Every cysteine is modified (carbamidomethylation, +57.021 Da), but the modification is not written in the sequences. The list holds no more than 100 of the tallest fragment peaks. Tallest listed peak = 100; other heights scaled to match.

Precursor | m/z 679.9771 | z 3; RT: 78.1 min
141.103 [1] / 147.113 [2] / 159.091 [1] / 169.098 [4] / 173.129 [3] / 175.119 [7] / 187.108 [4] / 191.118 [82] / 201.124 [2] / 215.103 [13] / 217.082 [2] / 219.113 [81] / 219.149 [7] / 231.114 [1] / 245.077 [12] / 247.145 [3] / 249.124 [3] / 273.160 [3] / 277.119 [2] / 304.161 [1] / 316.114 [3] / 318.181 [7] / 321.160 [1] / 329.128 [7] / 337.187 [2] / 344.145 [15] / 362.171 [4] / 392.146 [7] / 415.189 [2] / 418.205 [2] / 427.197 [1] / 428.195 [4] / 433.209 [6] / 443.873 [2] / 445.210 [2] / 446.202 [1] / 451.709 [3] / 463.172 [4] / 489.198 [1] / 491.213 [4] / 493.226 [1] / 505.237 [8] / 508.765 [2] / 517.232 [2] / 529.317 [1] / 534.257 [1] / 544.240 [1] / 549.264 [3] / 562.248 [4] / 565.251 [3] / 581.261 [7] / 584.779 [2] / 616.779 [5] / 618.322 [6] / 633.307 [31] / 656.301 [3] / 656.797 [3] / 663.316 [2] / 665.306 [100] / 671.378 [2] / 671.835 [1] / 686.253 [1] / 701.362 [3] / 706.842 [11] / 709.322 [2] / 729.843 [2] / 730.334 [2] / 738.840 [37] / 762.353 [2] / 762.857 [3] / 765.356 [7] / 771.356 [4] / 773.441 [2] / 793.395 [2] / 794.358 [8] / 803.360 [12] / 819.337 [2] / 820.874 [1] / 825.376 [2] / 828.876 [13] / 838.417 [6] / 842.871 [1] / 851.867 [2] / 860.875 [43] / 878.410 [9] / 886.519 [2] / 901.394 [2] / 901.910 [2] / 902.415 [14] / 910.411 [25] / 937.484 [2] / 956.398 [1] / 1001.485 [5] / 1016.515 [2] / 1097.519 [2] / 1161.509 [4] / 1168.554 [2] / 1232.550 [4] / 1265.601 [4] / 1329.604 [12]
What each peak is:
y1 175.119
y2 304.161
y3 418.205
y4 505.237
y5 618.322
y6 765.356
y7 902.415
y7 2+ 451.709
y8 1001.485
y9 1161.509
y9 2+ 581.261
y10 1232.550
y10 2+ 616.779
y11 1329.604
y11 2+ 665.306
y12 2+ 738.840
y13 2+ 803.360
y14 2+ 860.875
y15 2+ 910.411
b2 219.113
b3 318.181
b4 433.209
b5 562.248
b6 709.322
y6-CH4SO 701.362
y7-CH4SO 838.417
y8-CH4SO 937.484
y9-CH4SO 1097.519
y9-CH4SO 2+ 549.264
y10-CH4SO 1168.554
y10-CH4SO 2+ 584.779
y11-CH4SO 1265.601
y11-CH4SO 2+ 633.307
y11-H2O 2+ 656.301
y11-NH3 2+ 656.797
y12-CH4SO 2+ 706.842
y13-H2O 2+ 794.358
y14-CH4SO 2+ 828.876
y14-H2O 2+ 851.867
y15-CH4SO 2+ 878.410
b5-H2O 544.240
a2 191.118
a5 534.257
internal-PA-CO 141.103
internal-PA 169.098
internal-IS-CO 173.129
internal-VD-CO 187.108
internal-IS 201.124
internal-VD 215.103
internal-DE-CO 217.082
internal-FV-CO 219.149
internal-DE 245.077
internal-FV 247.145
internal-EF-CO 249.124
internal-EF 277.119
internal-PAC 329.128
internal-VDE 344.145
internal-FVD 362.171
internal-DEF 392.146
internal-PACV 428.195
internal-EFPA 445.210
internal-DEFP 489.198
internal-FVDE 491.213
Candidate: AFVDEFPACVHM(+15.99)ISNER
Reliability: confident
Next best: n/a
PTMs: oxidation on M12; Calculated mass: 2036.9084 Da; Share of listed intensity explained: 90%; Cleavages seen: 15 of 16; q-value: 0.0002; Residues the ladder does not order: A1-F2

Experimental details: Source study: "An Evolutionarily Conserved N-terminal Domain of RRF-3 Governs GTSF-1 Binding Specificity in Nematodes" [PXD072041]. The study covers Caenorhabditis briggsae and Pristionchus pacificus. Digested with trypsin. The spectra come from Q Exactive Plus, and fragmentation was by HCD.